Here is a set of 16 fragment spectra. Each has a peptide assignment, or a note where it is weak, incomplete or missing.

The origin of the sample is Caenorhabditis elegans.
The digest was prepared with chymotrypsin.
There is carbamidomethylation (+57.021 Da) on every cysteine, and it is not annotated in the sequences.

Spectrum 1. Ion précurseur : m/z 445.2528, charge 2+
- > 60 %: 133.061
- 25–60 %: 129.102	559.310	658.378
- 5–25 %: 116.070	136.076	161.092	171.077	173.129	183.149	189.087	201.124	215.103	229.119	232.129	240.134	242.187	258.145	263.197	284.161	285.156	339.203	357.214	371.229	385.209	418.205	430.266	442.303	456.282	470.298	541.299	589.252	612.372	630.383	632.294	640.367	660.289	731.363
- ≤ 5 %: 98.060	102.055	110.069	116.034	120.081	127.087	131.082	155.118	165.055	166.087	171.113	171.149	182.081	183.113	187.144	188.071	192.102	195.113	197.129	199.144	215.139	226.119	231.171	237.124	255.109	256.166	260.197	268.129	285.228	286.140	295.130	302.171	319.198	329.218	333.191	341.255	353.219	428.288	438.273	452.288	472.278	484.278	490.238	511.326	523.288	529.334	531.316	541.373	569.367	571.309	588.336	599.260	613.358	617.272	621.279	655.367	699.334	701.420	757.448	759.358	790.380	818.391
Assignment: STLKEVVN (prob. 0.99)
Calculated monoisotopic mass: 888.4916 Da
Taxon: Caenorhabditis elegans
Observed mass: 888.491 Da
Specificity: one end was not made by the enzyme
Residues whose order the peaks leave open: S1-T2
Peak annotations: 102.055 [immonium E], 116.034 [y1-NH3], 133.061 [y1], 161.092 [a2], 171.077 [b2-H2O], 189.087 [b2], 215.103 [y2-NH3], 232.129 [y2], 284.161 [b3-H2O], 302.171 [b3], 339.203 [internal-KEV-H2O], 353.219 [internal-LKE-H2O], 357.214 [internal-KEV], 371.229 [internal-LKE], 430.266 [b4], 456.282 [internal-KEVV], 470.298 [internal-LKEV], 472.278 [internal-TLKE], 531.316 [a5], 541.299 [b5-H2O], 559.310 [b5], 571.309 [y5-NH3], 588.336 [y5], 630.383 [a6], 640.367 [b6-H2O], 658.378 [b6], 701.420 [y6], 757.448 [b7]

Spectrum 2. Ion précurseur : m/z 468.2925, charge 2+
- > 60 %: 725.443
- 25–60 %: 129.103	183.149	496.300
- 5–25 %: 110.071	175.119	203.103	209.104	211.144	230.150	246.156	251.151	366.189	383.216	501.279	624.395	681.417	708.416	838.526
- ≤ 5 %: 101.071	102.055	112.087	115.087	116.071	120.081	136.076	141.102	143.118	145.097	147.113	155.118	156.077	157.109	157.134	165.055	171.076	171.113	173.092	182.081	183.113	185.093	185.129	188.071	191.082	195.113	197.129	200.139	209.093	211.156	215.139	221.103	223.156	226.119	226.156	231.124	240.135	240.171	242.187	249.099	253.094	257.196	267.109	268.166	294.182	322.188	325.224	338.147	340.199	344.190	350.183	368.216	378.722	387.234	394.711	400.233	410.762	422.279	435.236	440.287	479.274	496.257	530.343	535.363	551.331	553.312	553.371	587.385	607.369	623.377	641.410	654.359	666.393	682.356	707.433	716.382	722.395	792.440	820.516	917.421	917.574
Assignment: PITKIHAR (prob. 0.99)
Calculated monoisotopic mass: 934.5712 Da
Taxon: Caenorhabditis elegans
Observed mass: 934.570 Da
Specificity: one end was not made by the enzyme
Residues whose order the peaks leave open: none
Peak annotations: 110.071 [immonium H], 112.087 [immonium R-NH3], 157.109 [y1-H2O], 175.119 [y1], 183.149 [a2], 197.129 [internal-IT-H2O], 209.104 [internal-HA], 211.144 [b2], 215.139 [internal-IT], 223.156 [internal-IH-CO], 230.150 [internal-TK], 242.187 [internal-KI], 246.156 [y2], 251.151 [internal-IH], 294.182 [b3-H2O], 322.188 [internal-IHA], 366.189 [y3-NH3], 383.216 [y3], 410.762 [y7-H2O^2+], 422.279 [b4-H2O], 440.287 [b4], 479.274 [y4-NH3], 496.300 [y4], 535.363 [b5-H2O], 553.371 [b5], 607.369 [y5-NH3], 624.395 [y5], 707.433 [y6-H2O], 708.416 [y6-NH3], 725.443 [y6], 820.516 [y7-H2O], 838.526 [y7]

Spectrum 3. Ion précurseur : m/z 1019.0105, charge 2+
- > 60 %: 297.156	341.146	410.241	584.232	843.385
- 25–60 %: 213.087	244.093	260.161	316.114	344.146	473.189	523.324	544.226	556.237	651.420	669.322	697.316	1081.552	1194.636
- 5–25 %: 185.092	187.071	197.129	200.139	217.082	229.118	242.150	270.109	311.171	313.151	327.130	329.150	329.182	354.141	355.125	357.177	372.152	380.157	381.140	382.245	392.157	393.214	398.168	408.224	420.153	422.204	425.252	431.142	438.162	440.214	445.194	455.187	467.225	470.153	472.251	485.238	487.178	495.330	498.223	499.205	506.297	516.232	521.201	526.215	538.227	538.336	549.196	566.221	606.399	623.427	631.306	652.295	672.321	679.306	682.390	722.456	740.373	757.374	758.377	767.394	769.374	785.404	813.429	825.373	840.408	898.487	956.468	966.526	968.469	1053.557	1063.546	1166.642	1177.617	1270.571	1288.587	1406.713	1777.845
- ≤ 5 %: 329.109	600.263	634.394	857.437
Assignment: DLDEAKPAQIIPDQGGEIQ (prob. 0.99)
Calculated monoisotopic mass: 2036.0062 Da
Taxon: Caenorhabditis elegans
Observed mass: 2036.006 Da
Specificity: one end was not made by the enzyme
Residues whose order the peaks leave open: D1-L2, P12-D13, Q14-E17, I18-Q19
Peak annotations: 229.118 [b2], 242.150 [y2-H2O], 244.093 [internal-GGE], 260.161 [y2], 297.156 [internal-PAQ], 311.171 [internal-EAK-H2O], 316.114 [internal-DEA], 329.182 [internal-EAK], 341.146 [internal-PDQ], 344.146 [b3], 357.177 [internal-GGEI], 372.152 [internal-QGGE], 398.168 [internal-PDQG], 410.241 [internal-PAQI], 425.252 [internal-KPAQ], 445.194 [a4], 455.187 [internal-PDQGG], 473.189 [b4], 485.238 [y5-H2O], 516.232 [a5], 523.324 [internal-PAQII], 526.215 [b5-H2O], 544.226 [b5], 584.232 [internal-PDQGGE], 631.306 [y6], 672.321 [b6], 769.374 [b7], 825.373 [y8-H2O], 840.408 [b8], 843.385 [y8], 956.468 [y9], 968.469 [b9], 1053.557 [a10], 1063.546 [b10-H2O], 1081.552 [b10], 1166.642 [a11], 1177.617 [b11-NH3], 1194.636 [b11], 1406.713 [b13]

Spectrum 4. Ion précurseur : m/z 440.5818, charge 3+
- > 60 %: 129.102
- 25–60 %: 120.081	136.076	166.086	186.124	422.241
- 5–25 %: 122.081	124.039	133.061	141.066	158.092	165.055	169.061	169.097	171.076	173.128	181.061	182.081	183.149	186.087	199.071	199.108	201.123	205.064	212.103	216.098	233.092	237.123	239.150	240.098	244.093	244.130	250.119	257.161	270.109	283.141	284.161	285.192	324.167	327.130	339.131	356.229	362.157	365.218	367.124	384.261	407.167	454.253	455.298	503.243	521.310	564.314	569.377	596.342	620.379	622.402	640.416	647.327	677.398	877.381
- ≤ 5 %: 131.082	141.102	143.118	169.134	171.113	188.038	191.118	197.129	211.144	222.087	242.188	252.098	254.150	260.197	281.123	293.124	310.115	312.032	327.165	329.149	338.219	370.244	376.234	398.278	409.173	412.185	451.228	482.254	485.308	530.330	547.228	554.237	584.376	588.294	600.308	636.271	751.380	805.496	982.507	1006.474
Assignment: ANESLGKVVGKAF (prob. 0.99)
Calculated monoisotopic mass: 1318.7245 Da
Taxon: Caenorhabditis elegans
Observed mass: 1318.724 Da
Specificity: one end was not made by the enzyme
Residues whose order the peaks leave open: A1-N2, E3-L5, G6-K7
Peak annotations: 120.081 [immonium F], 158.092 [a2], 166.086 [y1], 169.061 [b2-NH3], 186.087 [b2], 237.123 [y2], 365.218 [y3], 422.241 [y4], 521.310 [y5], 620.379 [y6], 805.496 [y8]

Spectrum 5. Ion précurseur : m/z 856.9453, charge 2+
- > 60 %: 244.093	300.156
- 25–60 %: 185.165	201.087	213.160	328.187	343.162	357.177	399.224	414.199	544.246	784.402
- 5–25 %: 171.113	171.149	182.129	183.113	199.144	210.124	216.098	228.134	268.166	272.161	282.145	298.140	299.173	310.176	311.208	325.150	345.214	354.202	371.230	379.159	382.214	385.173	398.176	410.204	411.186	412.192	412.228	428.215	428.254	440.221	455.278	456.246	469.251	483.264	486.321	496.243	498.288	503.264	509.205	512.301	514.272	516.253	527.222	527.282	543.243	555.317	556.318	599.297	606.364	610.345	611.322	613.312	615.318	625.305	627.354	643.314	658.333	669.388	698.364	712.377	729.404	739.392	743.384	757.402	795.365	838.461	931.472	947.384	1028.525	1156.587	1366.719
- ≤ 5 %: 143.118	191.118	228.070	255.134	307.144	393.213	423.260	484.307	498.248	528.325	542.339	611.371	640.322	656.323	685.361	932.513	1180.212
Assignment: AFQPIGAPFPPSPVKC (prob. 0.90)
Calculated monoisotopic mass: 1711.8756 Da
Observed mass: 1711.876 Da
Specificity: one end was not made by the enzyme
Residues whose order the peaks leave open: A1-Q3, P4-I5, G6-A7, P10-S12, P13-V14, K15-C16
Peak annotations: 191.118 [a2], 307.144 [y2], 503.264 [y4], 685.361 [b7], 784.402 [y7], 931.472 [y8], 1028.525 [y9], 1156.587 [y11], 1366.719 [y13]

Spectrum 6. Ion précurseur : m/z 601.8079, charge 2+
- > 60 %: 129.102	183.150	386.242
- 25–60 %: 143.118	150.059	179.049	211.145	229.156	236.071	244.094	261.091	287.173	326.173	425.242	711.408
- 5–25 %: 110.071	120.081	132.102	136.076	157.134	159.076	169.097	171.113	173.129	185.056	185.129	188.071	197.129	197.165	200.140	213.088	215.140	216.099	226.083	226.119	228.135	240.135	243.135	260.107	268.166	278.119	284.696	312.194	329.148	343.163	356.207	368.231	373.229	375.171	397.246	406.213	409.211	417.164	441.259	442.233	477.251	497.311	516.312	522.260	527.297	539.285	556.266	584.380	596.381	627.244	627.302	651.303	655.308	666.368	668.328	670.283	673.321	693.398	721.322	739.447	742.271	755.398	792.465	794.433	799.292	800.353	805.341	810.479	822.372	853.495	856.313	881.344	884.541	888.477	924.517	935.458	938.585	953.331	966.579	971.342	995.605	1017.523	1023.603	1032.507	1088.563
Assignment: GLPLTDEAKQM (prob. 0.90)
Calculated monoisotopic mass: 1201.6013 Da
Taxon: Caenorhabditis elegans
Observed mass: 1201.601 Da
Specificity: one end was not made by the enzyme
Residues whose order the peaks leave open: G1-L2, D6-E7
Peak annotations: 143.118 [a2], 150.059 [y1], 171.113 [b2], 260.107 [y2-H2O], 261.091 [y2-NH3], 268.166 [b3], 278.119 [y2], 406.213 [y3], 477.251 [y4], 721.322 [y6], 805.341 [y7-NH3], 822.372 [y7], 935.458 [y8], 1032.507 [y9]
Likely interfering peptide: TGKVPIDVNEM/2 at m/z 601.81, with 159.076 [b2], 287.173 [b3], 386.242 [b4], 596.381 [b6], 711.408 [b7], 810.479 [b8], 924.517 [b9]

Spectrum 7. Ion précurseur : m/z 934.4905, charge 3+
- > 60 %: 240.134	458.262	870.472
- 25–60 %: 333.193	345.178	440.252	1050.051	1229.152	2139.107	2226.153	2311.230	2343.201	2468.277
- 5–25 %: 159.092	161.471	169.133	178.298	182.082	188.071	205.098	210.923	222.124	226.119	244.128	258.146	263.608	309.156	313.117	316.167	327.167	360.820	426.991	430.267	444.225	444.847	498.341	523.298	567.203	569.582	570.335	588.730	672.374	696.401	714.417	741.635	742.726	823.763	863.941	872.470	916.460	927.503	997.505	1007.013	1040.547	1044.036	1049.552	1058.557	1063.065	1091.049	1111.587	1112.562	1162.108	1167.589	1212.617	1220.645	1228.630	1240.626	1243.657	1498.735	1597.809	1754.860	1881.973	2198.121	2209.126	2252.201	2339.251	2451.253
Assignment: TDKIKQKQEEKEAQRQEQIEKW isolated at M+1 (prob. 0.90)
Calculated monoisotopic mass: 2799.4515 Da
Taxon: Caenorhabditis elegans
Observed mass: 2800.450 Da (M+1 peak)
Residues whose order the peaks leave open: T1-K3, K5-Q6, K7-E17
Peak annotations: 159.092 [immonium W], 205.098 [y1], 316.167 [y2-NH3], 327.167 [b3-H2O], 333.193 [y2], 345.178 [b3], 430.267 [a4], 440.252 [b4-H2O], 444.225 [y3-H2O], 458.262 [b4], 498.341 [internal-KIKQ], 696.401 [b6-H2O], 714.417 [b6], 1040.547 [b17-H2O^2+], 1044.036 [y16^2+], 1049.552 [b17^2+], 1050.051 [b17^2+ isotope], 2209.126 [b18-NH3], 2226.153 [b18], 2311.230 [a19], 2339.251 [b19], 2343.201 [y18], 2451.253 [b20-NH3], 2468.277 [b20]

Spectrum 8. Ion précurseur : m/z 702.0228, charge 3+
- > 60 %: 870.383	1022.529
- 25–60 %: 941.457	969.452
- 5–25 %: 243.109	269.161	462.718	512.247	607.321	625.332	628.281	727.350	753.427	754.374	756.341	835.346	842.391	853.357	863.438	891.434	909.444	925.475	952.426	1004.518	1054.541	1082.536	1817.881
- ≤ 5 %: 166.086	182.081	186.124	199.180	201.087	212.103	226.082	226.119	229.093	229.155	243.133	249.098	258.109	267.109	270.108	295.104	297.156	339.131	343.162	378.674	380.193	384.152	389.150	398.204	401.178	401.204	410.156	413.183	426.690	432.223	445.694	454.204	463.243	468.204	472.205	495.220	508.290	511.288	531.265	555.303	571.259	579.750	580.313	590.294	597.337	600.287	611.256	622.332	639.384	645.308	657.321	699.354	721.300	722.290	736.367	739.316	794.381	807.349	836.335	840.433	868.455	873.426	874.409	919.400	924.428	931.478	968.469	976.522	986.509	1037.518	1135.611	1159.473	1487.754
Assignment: NQGDRANNVIPGDNKLEHL (prob. 0.99)
Calculated monoisotopic mass: 2103.0457 Da
Taxon: Caenorhabditis elegans
Observed mass: 2103.047 Da
Specificity: one end was not made by the enzyme
Residues whose order the peaks leave open: N1-Q2, G3-R5, A6-N7, H18-L19
Peak annotations: 226.082 [b2-NH3], 229.093 [internal-NN], 243.109 [b2], 243.133 [internal-LE], 249.098 [internal-EH-H2O], 267.109 [internal-EH], 269.161 [y2], 270.108 [internal-PGD], 378.674 [b7^2+], 380.193 [y3-H2O], 384.152 [internal-PGDN], 398.204 [y3], 426.690 [b8-H2O^2+], 463.243 [y8^2+], 508.290 [internal-KLEH], 511.288 [y4], 512.247 [internal-PGDNK], 571.259 [b5], 590.294 [b11^2+], 625.332 [internal-PGDNKL], 639.384 [y5], 739.316 [b7-NH3], 753.427 [y6], 756.341 [b7], 842.391 [a8], 853.357 [b8-NH3], 868.455 [y7], 870.383 [b8], 909.444 [b17-H2O^2+], 925.475 [y8], 931.478 [y17^2+], 941.457 [a9], 952.426 [b9-NH3], 969.452 [b9], 986.509 [y18-H2O^2+], 1004.518 [y9-H2O], 1022.529 [y9], 1054.541 [a10], 1082.536 [b10], 1135.611 [y10], 1817.881 [b17-H2O]

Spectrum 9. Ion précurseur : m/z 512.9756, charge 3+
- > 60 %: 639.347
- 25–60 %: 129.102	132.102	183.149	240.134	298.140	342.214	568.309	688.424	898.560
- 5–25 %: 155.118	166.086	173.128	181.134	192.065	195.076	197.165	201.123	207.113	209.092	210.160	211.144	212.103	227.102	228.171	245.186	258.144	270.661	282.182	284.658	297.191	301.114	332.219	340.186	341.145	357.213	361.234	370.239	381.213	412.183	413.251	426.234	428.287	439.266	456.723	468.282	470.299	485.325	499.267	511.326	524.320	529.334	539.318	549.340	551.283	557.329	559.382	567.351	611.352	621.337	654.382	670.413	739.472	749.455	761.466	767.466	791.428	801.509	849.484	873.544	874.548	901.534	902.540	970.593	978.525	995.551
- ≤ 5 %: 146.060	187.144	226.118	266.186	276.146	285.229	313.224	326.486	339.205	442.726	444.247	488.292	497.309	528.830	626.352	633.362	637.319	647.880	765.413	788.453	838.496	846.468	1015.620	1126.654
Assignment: KVNPEAPLEKVSLL (prob. 0.90)
Calculated monoisotopic mass: 1535.8923 Da
Taxon: Caenorhabditis elegans
Observed mass: 1535.905 Da
Specificity: one end was not made by the enzyme
Residues whose order the peaks leave open: K1-V2, K10-V11
Peak annotations: 132.102 [y1], 210.160 [b2-H2O], 211.144 [b2-NH3], 228.171 [b2], 245.186 [y2], 276.146 [b5-NH3^2+], 282.182 [internal-APL], 284.658 [b5^2+], 298.140 [internal-PEA], 332.219 [y3], 339.205 [internal-EKV-H2O], 340.186 [internal-PLE], 341.145 [internal-NPE], 342.214 [b3], 357.213 [internal-EKV], 412.183 [internal-NPEA], 428.287 [internal-KVSL], 439.266 [b4], 444.247 [internal-EKVS], 468.282 [internal-PLEK], 470.299 [internal-LEKV], 551.283 [b5-NH3], 559.382 [y5], 567.351 [internal-PLEKV], 568.309 [b5], 611.352 [a6], 621.337 [b6-H2O], 637.319 [internal-PEAPLE], 639.347 [b6], 654.382 [internal-PLEKVS], 670.413 [y6-H2O], 688.424 [y6], 801.509 [y7], 849.484 [b8], 898.560 [y8], 978.525 [b9]

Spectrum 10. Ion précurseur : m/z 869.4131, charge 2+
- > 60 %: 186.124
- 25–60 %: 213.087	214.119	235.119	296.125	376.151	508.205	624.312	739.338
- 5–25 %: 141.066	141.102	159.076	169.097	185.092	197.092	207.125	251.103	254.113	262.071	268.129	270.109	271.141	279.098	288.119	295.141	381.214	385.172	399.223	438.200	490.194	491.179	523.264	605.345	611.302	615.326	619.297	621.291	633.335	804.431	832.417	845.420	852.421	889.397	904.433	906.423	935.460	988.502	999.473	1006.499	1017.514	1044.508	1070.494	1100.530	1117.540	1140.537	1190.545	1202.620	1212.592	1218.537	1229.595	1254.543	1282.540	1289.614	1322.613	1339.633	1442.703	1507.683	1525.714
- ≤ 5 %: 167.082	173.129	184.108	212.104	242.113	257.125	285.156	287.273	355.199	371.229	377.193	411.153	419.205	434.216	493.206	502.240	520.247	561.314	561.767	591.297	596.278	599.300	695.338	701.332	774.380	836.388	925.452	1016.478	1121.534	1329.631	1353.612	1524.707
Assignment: NVGQGAAPHPSTLPDYN (prob. 0.99)
Calculated monoisotopic mass: 1736.8118 Da
Taxon: Caenorhabditis elegans
Observed mass: 1736.812 Da
Specificity: one end was not made by the enzyme
Residues whose order the peaks leave open: N1-V2, G5-A7, P8-H9, P10-T12, Y16-N17
Peak annotations: 186.124 [a2], 197.092 [b2-NH3], 214.119 [b2], 254.113 [b3-NH3], 257.125 [internal-QGA], 271.141 [b3], 279.098 [y2-NH3], 285.156 [internal-VGQ], 296.125 [y2], 376.151 [internal-PDY], 377.193 [internal-AAPH], 399.223 [internal-PSTL], 411.153 [y3], 419.205 [internal-PHPS], 490.194 [y4-H2O], 491.179 [y4-NH3], 508.205 [y4], 561.767 [y10-H2O^2+], 611.302 [internal-PSTLPD], 621.291 [y5], 633.335 [internal-PHPSTL], 832.417 [b9], 889.397 [y8-NH3], 906.423 [y8], 999.473 [b11-NH3], 1117.540 [b12], 1140.537 [y10], 1322.613 [y13-NH3], 1339.633 [y13], 1442.703 [b15], 1507.683 [y15-NH3], 1524.707 [y15]

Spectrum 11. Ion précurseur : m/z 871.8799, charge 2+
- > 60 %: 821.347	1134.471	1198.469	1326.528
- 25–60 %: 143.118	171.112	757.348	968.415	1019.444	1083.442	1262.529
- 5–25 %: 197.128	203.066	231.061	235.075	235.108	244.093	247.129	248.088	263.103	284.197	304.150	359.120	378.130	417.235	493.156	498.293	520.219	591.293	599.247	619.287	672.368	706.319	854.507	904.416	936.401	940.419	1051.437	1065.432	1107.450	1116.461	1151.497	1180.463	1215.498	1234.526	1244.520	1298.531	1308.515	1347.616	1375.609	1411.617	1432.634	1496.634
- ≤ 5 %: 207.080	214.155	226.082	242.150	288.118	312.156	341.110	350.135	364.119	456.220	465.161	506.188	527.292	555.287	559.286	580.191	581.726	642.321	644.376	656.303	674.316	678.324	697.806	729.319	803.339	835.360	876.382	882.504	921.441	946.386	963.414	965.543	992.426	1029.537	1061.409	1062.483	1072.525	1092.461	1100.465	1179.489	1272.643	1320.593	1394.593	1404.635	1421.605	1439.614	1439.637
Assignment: M[+15.9949]SERVSDFDDQIGLD (prob. 0.99)
Calculated monoisotopic mass: 1741.7465 Da
Taxon: Caenorhabditis elegans
Observed mass: 1741.745 Da
Specificity: one end was not made by the enzyme
Residues whose order the peaks leave open: M1-S2, L14-D15
Peak annotations: 143.118 [internal-IG-CO], 171.112 [internal-IG], 203.066 [internal-SD], 207.080 [a2], 214.155 [internal-QI-CO], 231.061 [internal-DD], 235.075 [b2], 235.108 [internal-DF-CO], 242.150 [internal-QI], 244.093 [internal-DQ], 247.129 [y2], 263.103 [internal-DF], 284.197 [internal-IGL], 304.150 [y3], 350.135 [internal-SDF], 359.120 [internal-DDQ], 364.119 [b3], 378.130 [internal-DFD], 417.235 [y4], 456.220 [b4-CH4SO], 465.161 [internal-SDFD], 493.156 [internal-DFDD], 506.188 [internal-FDDQ], 520.219 [b4], 555.287 [b5-CH4SO], 591.293 [a5], 619.287 [b5], 642.321 [b6-CH4SO], 678.324 [a6], 706.319 [b6], 757.348 [b7-CH4SO], 803.339 [b7-H2O], 821.347 [b7], 904.416 [b8-CH4SO], 940.419 [a8], 968.415 [b8], 1019.444 [b9-CH4SO], 1065.432 [b9-H2O], 1083.442 [b9], 1107.450 [y10-NH3], 1134.471 [b10-CH4SO], 1180.463 [b10-H2O], 1198.469 [b10], 1262.529 [b11-CH4SO], 1298.531 [a11], 1308.515 [b11-H2O], 1326.528 [b11], 1375.609 [b12-CH4SO], 1411.617 [a12], 1421.605 [b12-H2O], 1432.634 [b13-CH4SO], 1439.614 [b12], 1496.634 [b13]

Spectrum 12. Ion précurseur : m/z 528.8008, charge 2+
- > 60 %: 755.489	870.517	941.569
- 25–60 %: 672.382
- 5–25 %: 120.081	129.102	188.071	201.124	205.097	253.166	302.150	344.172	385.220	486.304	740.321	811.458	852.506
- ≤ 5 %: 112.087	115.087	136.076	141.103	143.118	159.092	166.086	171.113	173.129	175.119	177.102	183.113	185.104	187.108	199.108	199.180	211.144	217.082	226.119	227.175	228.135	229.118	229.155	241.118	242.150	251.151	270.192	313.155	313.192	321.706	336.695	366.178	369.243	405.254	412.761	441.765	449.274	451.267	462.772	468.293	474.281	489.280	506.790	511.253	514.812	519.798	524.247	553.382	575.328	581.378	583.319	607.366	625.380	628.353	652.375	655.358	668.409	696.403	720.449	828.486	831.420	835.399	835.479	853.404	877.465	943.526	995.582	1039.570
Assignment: DIRPTIRW (prob. 0.99)
Calculated monoisotopic mass: 1055.5876 Da
Taxon: Caenorhabditis elegans
Observed mass: 1055.587 Da
Specificity: one end was not made by the enzyme
Residues whose order the peaks leave open: none
Peak annotations: 112.087 [immonium R-NH3], 159.092 [immonium W], 171.113 [internal-PT-CO], 199.108 [internal-PT], 201.124 [a2], 205.097 [y1], 229.118 [b2], 270.192 [internal-IR], 336.695 [y5^2+], 344.172 [y2-NH3], 385.220 [b3], 462.772 [y7-NH3^2+], 468.293 [internal-IRPT], 474.281 [y3], 519.798 [precursor-H2O^2+], 575.328 [y4], 583.319 [b5], 655.358 [y5-NH3], 668.409 [a6], 672.382 [y5], 696.403 [b6], 811.458 [y6-NH3], 828.486 [y6], 835.479 [b7-NH3], 852.506 [b7], 941.569 [y7]

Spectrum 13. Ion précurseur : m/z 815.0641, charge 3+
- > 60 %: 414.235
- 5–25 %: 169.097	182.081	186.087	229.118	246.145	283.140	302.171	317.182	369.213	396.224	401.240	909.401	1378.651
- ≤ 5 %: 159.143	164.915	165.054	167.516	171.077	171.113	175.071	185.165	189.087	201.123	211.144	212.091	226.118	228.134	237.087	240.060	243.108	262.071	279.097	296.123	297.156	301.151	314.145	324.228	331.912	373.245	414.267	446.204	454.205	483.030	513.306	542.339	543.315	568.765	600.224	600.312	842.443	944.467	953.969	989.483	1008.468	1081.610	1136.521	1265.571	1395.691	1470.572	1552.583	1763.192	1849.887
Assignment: SSSSM[+15.9949]ADKVVQEIKSAGGQAVANY (prob. 0.90)
Calculated monoisotopic mass: 2442.1697 Da
Taxon: Caenorhabditis elegans
Observed mass: 2442.170 Da
Specificity: one end was not made by the enzyme
Residues whose order the peaks leave open: S3-V9, K14-Q19, V21-A22
Peak annotations: 175.071 [b2], 182.081 [y1], 279.097 [y2-NH3], 296.123 [y2], 446.204 [b9-H2O^2+], 568.765 [b11^2+], 909.401 [b9], 944.467 [b10-CH4SO], 953.969 [b19^2+], 989.483 [b20^2+], 1008.468 [b10], 1136.521 [b11], 1265.571 [b12], 1378.651 [b13]

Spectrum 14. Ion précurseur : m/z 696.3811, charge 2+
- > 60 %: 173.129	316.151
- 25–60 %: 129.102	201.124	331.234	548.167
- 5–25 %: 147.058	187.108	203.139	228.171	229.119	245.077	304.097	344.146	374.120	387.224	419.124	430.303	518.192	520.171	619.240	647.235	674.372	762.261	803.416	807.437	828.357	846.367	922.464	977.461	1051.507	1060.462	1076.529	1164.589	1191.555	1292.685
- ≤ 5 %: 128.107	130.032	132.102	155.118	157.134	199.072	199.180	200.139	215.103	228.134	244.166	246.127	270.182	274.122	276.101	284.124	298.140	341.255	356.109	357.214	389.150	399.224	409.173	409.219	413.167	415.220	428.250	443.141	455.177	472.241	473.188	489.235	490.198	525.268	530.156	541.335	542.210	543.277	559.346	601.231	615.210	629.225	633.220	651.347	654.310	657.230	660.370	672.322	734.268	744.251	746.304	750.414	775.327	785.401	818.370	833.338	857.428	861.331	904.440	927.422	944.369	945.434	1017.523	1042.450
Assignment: VKLEDGVLESRF (prob. 0.90)
Calculated monoisotopic mass: 1390.7456 Da
Taxon: Caenorhabditis elegans
Observed mass: 1390.748 Da
Specificity: one end was not made by the enzyme
Residues whose order the peaks leave open: L8-E9, S10-F12
Peak annotations: 228.171 [b2], 341.255 [b3], 409.219 [y3], 651.347 [y5], 750.414 [y6], 807.437 [y7], 922.464 [y8], 1051.507 [y9], 1164.589 [y10], 1292.685 [y11]

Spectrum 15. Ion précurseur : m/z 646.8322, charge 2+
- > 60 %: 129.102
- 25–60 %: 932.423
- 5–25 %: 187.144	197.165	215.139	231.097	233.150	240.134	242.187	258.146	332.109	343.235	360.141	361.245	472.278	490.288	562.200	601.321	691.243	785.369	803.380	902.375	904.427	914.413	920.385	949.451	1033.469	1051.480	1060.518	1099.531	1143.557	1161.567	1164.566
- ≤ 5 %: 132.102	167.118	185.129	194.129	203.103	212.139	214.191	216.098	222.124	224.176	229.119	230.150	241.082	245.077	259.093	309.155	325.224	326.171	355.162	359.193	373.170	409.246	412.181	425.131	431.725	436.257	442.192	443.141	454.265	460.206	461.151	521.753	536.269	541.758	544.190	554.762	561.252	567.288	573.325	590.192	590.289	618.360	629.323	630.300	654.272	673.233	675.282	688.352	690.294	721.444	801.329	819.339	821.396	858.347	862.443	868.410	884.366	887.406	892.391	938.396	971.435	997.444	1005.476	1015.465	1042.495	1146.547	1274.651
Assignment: KLTEESDEKTL (prob. 0.99)
Calculated monoisotopic mass: 1291.6507 Da
Taxon: Caenorhabditis elegans
Observed mass: 1291.650 Da
Specificity: one end was not made by the enzyme
Residues whose order the peaks leave open: none
Peak annotations: 132.102 [y1], 214.191 [a2], 215.139 [y2-H2O], 224.176 [b2-H2O], 233.150 [y2], 242.187 [b2], 325.224 [b3-H2O], 332.109 [internal-ESD], 343.235 [b3], 355.162 [internal-DEK-H2O], 359.193 [internal-EKT], 360.141 [internal-TEE], 361.245 [y3], 373.170 [internal-DEK], 454.265 [b4-H2O], 460.206 [internal-SDEK], 461.151 [internal-EESD], 472.278 [b4], 490.288 [y4], 521.753 [b9-H2O^2+], 573.325 [a5], 601.321 [b5], 688.352 [b6], 785.369 [b7-H2O], 803.380 [b7], 821.396 [y7], 904.427 [a8], 914.413 [b8-H2O], 932.423 [b8], 1033.469 [y9-H2O], 1051.480 [y9], 1060.518 [b9], 1143.557 [b10-H2O], 1146.547 [y10-H2O], 1161.567 [b10], 1164.566 [y10]

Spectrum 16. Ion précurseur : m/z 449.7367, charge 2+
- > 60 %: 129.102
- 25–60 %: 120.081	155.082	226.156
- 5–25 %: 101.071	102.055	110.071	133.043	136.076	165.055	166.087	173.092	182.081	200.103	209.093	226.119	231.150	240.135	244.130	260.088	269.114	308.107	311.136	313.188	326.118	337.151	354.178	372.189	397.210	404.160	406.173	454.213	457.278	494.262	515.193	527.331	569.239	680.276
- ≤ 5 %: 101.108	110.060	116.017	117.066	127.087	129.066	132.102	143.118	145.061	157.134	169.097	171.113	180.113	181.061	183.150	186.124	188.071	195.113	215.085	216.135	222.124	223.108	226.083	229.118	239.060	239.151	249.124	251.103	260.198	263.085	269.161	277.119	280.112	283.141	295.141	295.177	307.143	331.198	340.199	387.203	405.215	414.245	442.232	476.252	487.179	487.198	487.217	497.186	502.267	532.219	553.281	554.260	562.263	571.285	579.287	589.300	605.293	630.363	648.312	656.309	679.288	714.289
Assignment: KFEPKSY (prob. 0.60)
Observed mass: 897.459 Da
Peak annotations: 101.108 [a1], 102.055 [immonium E], 120.081 [immonium F], 136.076 [immonium Y], 182.081 [y1], 251.103 [y2-H2O], 269.114 [y2], 387.203 [b3-H2O], 397.210 [y3], 405.215 [b3], 476.252 [y4-H2O], 494.262 [y4], 502.267 [b4], 605.293 [y5-H2O], 630.363 [b5]